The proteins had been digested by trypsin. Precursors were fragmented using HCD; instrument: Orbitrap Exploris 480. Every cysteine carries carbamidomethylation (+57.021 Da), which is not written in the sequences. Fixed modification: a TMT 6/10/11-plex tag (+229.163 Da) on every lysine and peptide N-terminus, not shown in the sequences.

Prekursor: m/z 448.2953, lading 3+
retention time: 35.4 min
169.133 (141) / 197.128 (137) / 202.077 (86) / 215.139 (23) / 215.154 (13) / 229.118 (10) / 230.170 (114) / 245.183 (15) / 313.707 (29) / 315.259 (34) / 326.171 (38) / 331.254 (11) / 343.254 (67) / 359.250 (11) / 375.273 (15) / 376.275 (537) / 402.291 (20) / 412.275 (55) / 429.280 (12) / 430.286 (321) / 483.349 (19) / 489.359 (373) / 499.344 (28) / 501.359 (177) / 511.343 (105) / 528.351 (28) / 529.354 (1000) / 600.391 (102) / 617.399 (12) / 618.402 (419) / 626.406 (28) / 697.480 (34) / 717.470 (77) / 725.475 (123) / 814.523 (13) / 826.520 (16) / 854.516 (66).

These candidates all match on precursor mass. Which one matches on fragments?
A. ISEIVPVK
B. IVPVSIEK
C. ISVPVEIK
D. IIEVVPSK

C
For the b and y ions, the match counts are 3 for A, 4 for B, 12 for C and 2 for D.

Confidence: near certain, 99%
What each peak is:
376.28  y1 +K
489.36  y2 +I
245.18  y2²⁺
618.40  y3 +E
717.47  y4 +V
814.52  y5 +P
343.25  b1 +I
430.29  b2 +S
529.35  b3 +V
626.41  b4 +P
725.48  b5 +V
854.52  b6 +E
359.25  y1-NH3
600.39  y3-H2O
412.28  b2-H2O
511.34  b3-H2O
315.26  a1
402.29  a2
501.36  a3
697.48  a5
826.52  a6
169.13  internal VP-CO
197.13  internal VP
229.12  internal VE
326.17  internal PVE
230.17  cleaved tag